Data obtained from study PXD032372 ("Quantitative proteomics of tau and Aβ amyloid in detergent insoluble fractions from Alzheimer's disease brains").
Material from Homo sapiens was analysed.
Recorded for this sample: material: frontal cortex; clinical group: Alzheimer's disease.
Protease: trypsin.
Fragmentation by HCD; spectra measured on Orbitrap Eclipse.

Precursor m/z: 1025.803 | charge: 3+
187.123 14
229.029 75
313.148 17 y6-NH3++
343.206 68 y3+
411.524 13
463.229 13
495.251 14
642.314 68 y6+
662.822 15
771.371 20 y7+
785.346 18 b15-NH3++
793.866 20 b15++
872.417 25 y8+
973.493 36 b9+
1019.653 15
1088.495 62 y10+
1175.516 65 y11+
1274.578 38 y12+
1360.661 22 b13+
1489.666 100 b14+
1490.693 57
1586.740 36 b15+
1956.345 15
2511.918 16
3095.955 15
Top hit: RAVSETESLDQGSEPSQVSSETEPSDPAR, fairly confident
Molecular formula: C123H199N37O55; Calculated monoisotopic mass: 3074.3912 Da; Intensity explained: 69%; Bonds covered: 11 of 28; From protein: E3 ubiquitin-protein ligase HECW2 (HECW2, Q9P2P5); Species: Homo sapiens; Stretches of unproven order: R1-L9, D10-S13, S16-Q17, S20-E21, P24-D26, P27-R29